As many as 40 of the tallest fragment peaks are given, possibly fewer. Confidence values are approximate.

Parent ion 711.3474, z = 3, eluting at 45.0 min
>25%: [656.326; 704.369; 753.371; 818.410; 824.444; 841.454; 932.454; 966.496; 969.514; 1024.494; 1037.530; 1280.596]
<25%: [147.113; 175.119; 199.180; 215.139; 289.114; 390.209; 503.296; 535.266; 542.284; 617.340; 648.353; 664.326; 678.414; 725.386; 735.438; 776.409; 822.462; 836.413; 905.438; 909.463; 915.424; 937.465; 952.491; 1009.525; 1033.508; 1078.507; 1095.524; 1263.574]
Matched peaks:
ion	m/z
y1	175.12
y3	390.21
y4	503.30
y5	617.34
y6	704.37
y7	818.41
y8	932.45
y9	1095.52
y12	1280.60
b5	542.28
b6	656.33
b7	753.37
b9	909.46
b10	966.50
b11	1037.53
y8-17	915.42
y12-17	1263.57
a7	725.39
internal-LT	215.14
ID: LGPHHNPVGGAYNNSNLTNR (very strong)
Modified residues: none
Elemental formula: C90H138N32O29
Calculated monoisotopic mass: 2131.0307 Da
Matched intensity: 61%
Backbone bonds with an ion: 14 of 19
Organism: Schistosoma mansoni
Observed mass: 2131.020 Da
Apparently also in the isolation window: SSNVQEQINM[+15.9949]VR (2+), giving b3 289.11, y4 535.27, y5 648.35, y6 776.41, y8 1033.51

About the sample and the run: The material is from Schistosoma mansoni. Recorded for this sample: material: male posterior third (back end); time: adult, 45 days after mouse infection; sex: male. Enzyme: trypsin.